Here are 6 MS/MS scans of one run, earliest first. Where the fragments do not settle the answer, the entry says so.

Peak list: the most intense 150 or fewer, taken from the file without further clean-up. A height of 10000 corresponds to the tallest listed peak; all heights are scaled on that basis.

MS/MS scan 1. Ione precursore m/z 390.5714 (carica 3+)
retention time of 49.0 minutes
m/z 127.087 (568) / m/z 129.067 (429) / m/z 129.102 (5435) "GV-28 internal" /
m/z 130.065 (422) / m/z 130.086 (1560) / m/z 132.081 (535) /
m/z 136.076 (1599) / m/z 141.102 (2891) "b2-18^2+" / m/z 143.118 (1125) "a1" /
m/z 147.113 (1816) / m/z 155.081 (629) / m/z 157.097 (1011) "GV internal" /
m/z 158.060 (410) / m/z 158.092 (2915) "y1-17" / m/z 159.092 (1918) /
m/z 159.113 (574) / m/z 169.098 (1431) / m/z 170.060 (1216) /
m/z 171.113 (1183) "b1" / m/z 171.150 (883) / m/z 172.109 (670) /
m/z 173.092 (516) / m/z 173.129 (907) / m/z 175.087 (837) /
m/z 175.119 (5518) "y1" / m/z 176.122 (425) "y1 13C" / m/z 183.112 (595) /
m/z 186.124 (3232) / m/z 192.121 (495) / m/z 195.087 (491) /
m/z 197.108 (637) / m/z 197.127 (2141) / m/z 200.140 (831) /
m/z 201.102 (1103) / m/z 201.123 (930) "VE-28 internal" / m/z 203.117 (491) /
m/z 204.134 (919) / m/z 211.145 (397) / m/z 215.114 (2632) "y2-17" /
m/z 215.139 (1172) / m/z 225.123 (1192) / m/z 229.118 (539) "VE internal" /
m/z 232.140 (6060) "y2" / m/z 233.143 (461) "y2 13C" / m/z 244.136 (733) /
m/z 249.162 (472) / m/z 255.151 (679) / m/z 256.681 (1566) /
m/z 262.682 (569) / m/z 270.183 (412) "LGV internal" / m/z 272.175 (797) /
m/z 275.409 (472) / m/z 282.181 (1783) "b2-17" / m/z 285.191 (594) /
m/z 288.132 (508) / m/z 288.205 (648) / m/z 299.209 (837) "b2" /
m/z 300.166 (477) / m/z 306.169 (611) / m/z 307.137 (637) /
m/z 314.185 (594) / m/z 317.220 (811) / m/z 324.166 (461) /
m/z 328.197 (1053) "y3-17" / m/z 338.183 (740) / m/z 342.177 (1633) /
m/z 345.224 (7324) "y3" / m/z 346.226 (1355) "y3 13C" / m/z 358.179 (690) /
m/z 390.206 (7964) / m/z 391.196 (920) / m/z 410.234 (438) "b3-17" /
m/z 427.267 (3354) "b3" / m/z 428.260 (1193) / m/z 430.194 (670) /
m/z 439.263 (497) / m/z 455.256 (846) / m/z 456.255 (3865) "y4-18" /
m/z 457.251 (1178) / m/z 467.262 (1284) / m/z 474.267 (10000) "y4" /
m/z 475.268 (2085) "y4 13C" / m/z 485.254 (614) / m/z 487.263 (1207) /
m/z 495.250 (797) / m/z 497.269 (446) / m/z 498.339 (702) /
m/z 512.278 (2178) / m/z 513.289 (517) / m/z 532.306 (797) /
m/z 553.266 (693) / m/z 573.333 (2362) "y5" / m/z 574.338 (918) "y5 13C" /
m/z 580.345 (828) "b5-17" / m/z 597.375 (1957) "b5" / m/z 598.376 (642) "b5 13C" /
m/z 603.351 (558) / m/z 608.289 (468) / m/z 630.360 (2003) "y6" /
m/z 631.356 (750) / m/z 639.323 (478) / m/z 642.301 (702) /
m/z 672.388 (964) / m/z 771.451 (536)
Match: [Carbamidomethyl]-LKQLGVELGR 70%; else LK[Carbamidomethyl]QLGVELGR 20%
The peaks do not settle the modification site.
Source protein: Two-component system response regulator(CheY-like receiver) (Rmet_3559, Q1LHE5)

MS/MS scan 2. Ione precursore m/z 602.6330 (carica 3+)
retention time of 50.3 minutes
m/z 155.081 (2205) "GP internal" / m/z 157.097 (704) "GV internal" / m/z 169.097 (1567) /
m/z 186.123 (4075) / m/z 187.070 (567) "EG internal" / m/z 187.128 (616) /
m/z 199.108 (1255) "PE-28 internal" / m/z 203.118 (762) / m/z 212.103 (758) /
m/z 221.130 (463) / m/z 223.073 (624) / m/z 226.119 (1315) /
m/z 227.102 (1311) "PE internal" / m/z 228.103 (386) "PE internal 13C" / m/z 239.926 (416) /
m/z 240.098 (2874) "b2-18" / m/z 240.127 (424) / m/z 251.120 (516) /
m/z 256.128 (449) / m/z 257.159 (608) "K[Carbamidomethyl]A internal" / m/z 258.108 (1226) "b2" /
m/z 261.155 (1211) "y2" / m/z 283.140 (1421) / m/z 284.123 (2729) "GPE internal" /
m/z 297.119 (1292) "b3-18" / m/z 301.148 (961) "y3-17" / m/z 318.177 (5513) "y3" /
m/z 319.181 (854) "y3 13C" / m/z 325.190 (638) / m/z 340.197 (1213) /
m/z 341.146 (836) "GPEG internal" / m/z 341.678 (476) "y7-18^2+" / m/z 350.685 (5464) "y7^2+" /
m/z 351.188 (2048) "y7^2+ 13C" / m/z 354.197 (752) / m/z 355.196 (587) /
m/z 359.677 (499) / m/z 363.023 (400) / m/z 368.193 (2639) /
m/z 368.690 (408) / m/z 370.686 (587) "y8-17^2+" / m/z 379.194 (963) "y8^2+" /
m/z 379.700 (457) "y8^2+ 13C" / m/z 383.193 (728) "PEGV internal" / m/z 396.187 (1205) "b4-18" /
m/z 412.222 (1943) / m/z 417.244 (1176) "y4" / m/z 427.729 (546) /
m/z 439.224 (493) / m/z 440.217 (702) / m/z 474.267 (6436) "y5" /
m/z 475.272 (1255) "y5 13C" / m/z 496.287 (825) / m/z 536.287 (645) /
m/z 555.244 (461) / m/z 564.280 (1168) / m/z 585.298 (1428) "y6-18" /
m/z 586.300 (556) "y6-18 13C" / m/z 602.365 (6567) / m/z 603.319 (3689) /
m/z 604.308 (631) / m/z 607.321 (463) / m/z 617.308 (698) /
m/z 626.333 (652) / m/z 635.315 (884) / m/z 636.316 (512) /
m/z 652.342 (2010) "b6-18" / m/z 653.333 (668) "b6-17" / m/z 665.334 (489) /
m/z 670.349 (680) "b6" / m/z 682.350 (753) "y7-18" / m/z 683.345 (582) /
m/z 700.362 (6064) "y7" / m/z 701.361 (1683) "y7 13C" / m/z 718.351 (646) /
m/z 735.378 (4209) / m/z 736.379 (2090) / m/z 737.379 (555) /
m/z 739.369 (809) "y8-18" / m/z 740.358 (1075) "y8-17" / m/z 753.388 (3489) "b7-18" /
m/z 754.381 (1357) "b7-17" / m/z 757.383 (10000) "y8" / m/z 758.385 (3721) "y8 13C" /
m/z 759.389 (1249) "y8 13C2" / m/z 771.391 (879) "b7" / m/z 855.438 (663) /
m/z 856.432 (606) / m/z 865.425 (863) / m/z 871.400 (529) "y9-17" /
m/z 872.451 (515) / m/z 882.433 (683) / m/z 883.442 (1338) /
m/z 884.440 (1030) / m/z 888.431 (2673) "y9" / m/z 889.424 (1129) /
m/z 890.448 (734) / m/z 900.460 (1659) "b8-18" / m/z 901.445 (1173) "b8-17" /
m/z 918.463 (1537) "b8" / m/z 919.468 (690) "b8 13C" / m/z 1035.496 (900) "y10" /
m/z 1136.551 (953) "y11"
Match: EQGVK[Carbamidomethyl]ATFMGPEGVGNK 75%; else something else 25%

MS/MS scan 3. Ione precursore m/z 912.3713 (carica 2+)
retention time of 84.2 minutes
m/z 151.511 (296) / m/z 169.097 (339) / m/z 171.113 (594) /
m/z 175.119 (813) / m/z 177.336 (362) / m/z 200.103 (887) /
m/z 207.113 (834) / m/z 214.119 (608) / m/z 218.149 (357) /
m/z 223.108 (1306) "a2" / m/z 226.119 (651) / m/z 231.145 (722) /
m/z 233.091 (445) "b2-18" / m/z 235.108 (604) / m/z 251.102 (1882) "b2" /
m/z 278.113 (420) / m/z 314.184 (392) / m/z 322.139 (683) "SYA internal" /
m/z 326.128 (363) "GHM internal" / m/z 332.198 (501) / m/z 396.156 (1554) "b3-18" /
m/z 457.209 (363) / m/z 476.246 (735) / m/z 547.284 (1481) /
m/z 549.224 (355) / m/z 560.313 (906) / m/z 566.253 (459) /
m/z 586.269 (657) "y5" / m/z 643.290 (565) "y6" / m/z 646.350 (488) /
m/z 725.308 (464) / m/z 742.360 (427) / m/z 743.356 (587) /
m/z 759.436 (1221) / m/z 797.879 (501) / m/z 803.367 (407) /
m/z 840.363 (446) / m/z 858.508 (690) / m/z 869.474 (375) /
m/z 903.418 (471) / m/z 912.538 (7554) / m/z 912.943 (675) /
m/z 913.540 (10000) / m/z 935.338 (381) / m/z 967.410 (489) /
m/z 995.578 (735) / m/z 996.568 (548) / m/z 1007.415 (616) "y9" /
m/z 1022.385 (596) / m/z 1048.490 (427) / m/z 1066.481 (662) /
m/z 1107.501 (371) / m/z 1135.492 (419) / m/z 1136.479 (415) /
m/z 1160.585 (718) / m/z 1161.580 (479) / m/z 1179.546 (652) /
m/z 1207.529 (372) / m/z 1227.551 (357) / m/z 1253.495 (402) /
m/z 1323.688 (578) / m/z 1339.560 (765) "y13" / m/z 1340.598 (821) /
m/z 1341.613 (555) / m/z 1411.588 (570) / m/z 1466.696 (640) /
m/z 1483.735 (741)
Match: YSYASSGTC[Carbamidomethyl]GFGHMLGE 90%
Mass error: -0.6 ppm; Source protein: Extra-cytoplasmic Solute Receptor protein (bug, Q1LR19)

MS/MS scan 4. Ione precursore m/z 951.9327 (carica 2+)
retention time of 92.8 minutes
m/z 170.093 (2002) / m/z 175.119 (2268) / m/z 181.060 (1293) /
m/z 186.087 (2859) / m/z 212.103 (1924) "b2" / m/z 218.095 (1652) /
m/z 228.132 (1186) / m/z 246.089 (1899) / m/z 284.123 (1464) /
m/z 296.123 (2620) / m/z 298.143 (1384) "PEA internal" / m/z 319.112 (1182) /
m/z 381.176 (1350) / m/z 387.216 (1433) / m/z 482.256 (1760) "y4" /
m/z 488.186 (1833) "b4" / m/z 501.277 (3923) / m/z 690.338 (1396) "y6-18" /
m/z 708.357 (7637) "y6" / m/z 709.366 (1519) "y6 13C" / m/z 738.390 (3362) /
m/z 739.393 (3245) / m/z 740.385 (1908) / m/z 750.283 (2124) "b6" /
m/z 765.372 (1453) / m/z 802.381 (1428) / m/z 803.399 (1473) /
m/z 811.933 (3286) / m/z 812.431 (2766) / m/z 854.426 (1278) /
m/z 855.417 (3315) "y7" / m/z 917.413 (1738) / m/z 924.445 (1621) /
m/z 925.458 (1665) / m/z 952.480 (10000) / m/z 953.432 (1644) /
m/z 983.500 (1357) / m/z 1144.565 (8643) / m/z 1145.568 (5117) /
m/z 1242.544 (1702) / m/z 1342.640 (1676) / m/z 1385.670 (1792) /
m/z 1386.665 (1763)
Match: [Carbamidomethyl]-GPEM[Oxidation]FDVQAFPEATYK 35%; else something else 65%

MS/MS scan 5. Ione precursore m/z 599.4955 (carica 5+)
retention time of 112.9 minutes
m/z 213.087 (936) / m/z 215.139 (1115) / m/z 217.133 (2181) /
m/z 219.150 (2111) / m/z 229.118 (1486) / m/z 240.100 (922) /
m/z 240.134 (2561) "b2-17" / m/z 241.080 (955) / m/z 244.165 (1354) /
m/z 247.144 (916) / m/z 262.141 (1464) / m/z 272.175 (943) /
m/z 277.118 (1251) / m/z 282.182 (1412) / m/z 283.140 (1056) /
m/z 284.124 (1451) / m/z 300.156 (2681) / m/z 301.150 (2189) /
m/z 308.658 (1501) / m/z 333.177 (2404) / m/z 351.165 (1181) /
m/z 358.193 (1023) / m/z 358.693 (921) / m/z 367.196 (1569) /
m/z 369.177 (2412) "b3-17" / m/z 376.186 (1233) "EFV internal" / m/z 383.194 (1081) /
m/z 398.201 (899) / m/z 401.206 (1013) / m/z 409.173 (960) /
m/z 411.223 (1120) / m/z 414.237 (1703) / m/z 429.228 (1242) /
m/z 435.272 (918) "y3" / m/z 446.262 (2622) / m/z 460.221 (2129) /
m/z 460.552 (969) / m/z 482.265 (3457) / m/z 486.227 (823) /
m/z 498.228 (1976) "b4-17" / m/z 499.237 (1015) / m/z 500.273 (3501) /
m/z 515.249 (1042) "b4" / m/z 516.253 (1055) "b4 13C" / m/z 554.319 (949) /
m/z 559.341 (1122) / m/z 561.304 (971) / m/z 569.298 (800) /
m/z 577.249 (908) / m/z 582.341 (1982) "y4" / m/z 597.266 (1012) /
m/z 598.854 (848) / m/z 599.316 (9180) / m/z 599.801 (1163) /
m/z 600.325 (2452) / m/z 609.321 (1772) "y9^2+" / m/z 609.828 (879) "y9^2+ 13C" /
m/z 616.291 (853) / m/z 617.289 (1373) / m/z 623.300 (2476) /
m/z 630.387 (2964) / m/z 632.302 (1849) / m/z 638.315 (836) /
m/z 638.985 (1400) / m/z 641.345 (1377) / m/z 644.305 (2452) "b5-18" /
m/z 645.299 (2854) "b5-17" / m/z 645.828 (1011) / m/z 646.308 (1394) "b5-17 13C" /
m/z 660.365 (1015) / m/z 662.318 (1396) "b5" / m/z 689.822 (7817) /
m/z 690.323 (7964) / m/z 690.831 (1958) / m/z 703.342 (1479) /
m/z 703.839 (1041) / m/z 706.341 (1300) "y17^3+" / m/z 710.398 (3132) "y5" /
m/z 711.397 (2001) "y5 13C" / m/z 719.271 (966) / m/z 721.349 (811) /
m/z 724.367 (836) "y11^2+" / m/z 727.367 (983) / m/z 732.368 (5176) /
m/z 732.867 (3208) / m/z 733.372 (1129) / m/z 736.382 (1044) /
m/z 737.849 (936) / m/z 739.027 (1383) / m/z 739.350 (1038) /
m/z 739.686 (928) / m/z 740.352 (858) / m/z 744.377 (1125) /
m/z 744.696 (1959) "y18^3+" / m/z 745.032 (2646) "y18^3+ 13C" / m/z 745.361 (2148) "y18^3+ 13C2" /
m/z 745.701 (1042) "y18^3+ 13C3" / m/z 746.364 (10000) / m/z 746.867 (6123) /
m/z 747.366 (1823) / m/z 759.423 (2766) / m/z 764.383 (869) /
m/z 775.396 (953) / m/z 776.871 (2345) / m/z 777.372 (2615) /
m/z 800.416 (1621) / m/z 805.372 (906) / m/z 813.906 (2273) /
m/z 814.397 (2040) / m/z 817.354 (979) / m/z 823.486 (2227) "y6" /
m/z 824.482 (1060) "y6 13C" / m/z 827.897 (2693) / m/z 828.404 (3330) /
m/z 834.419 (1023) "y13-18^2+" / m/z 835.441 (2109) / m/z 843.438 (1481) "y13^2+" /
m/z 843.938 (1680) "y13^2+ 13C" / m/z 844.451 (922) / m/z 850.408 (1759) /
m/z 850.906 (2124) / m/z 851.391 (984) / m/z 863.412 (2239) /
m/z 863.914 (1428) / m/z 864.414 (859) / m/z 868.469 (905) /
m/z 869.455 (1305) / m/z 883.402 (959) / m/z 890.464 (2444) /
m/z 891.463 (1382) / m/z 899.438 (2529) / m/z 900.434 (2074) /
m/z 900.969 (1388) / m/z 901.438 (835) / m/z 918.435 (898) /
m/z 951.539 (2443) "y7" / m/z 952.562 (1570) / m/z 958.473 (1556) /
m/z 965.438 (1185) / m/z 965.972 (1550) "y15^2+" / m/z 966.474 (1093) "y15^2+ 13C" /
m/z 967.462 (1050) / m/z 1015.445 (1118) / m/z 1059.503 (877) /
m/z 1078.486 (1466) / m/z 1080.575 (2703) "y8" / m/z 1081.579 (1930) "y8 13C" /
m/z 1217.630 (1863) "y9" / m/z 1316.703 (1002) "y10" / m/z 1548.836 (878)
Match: QKEEFVN[Deamidated]SVMNHTMVHEQLQFFLR as its M+1 isotope 80%; else QKEEFVNSVMN[Deamidated]HTMVHEQLQFFLR as its M+1 isotope 5%
Source protein: Citrate synthase (gltA, Q1LKG8)

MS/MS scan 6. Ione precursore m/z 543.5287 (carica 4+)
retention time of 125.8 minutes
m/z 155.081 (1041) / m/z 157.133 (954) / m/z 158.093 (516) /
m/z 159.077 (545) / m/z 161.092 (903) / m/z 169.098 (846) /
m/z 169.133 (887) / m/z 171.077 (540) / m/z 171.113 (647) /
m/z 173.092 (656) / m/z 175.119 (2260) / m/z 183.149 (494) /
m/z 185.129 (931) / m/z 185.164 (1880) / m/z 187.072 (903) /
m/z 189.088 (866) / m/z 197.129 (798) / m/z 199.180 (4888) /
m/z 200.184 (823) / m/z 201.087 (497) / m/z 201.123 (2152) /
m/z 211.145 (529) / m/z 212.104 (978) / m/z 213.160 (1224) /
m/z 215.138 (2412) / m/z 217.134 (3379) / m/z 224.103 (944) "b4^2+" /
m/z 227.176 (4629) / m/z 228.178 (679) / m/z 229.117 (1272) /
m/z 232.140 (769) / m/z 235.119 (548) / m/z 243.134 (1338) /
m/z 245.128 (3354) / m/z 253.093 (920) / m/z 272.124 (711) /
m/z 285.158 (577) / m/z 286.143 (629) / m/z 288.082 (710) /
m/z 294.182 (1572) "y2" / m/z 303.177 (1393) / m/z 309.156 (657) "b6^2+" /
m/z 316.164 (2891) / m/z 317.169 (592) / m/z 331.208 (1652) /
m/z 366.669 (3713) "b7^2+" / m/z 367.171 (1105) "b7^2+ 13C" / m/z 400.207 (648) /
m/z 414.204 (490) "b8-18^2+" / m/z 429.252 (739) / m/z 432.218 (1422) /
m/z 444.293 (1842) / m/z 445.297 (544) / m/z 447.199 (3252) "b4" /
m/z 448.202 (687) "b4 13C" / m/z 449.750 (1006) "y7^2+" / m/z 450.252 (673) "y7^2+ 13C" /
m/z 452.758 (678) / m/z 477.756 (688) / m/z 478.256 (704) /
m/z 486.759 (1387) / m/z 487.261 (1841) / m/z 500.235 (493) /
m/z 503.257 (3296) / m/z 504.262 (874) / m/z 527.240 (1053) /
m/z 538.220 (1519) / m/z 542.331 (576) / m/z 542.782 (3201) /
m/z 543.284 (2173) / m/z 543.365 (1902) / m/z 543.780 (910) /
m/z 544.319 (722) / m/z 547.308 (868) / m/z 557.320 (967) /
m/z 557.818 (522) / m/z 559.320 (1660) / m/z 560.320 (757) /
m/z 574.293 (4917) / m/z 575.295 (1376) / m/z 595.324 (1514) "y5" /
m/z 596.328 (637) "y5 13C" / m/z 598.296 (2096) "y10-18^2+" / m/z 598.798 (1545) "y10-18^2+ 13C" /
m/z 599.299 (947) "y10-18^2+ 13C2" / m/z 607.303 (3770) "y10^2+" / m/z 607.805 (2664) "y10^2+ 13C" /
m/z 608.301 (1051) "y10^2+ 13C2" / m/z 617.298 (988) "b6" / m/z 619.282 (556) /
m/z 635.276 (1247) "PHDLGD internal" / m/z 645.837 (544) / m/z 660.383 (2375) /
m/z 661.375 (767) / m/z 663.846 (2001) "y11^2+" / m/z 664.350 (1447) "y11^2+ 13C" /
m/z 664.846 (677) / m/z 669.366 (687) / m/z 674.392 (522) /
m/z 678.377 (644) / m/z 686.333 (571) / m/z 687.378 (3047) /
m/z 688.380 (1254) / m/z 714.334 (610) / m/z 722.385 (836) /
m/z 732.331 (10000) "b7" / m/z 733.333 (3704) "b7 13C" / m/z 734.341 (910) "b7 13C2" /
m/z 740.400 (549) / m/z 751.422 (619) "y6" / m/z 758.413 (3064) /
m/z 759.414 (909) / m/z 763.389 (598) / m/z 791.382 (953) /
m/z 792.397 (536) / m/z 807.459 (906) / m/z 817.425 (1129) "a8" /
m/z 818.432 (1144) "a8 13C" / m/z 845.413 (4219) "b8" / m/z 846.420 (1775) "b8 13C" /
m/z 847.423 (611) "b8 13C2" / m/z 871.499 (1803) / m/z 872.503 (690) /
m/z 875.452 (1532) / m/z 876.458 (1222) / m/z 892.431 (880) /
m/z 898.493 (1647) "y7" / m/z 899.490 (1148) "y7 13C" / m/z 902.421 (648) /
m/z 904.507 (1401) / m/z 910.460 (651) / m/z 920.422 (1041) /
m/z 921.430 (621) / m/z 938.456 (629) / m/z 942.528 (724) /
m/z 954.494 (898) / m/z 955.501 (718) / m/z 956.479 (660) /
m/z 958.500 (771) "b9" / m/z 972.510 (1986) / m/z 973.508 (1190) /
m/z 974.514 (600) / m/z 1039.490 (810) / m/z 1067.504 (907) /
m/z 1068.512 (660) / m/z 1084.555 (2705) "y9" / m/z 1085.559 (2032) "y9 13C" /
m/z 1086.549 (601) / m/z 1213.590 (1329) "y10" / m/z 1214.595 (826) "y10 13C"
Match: PPHDLGDILEGEFRPGFFK 99%
Mass error: +0.4 ppm; Source protein: Pantothenate synthetase (panC, Q1LJM9)

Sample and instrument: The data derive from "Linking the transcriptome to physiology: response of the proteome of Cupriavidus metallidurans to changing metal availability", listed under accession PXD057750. This sample is of Cupriavidus metallidurans CH34 origin. The sample: medium: Tris-buffered mineral salt medium with sodium gluconate. The enzyme used for digestion was trypsin. The instrument was Orbitrap Exploris 480, and the fragmentation method was HCD.